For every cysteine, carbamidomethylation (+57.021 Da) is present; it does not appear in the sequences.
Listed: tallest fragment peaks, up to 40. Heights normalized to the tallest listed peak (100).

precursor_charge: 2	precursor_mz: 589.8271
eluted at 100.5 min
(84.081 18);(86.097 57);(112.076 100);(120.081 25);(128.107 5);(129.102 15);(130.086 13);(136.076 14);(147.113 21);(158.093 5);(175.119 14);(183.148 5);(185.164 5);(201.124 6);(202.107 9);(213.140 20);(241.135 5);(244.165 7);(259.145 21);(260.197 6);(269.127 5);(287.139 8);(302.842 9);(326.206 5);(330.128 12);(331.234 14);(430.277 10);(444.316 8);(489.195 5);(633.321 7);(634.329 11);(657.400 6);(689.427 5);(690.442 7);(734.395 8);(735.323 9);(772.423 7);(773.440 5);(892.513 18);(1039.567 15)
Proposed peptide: (+42.01)-PFSDFVLALK - confident
Modified residues: acetylation on the N-terminus | Elemental formula: C58H87N11O15 | Calculated mass: 1177.6383 Da | Explained intensity: 67% | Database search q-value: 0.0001 | Taxon: Mus musculus | Observed mass: 1177.640 Da | Residues the ladder does not order: S3-D4, F5-V6
Peak assignments:
mz,ion
147.11,y1
260.20,y2
331.23,y3
444.32,y4
690.44,y6
892.51,y8
1039.57,y9
287.14,b2
489.20,b4
735.32,b6
129.10,y1-18
130.09,y1-17
269.13,b2-18
112.08,a1
259.15,a2
84.08,immonium K-17
86.10,immonium L/I
120.08,immonium F

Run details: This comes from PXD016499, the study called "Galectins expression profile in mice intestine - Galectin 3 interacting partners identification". Material from Mus musculus was analysed. Experimental condition: strain: C57BL/6; material: jejunum enterocytes. Digest: trypsin. Fragmentation: HCD.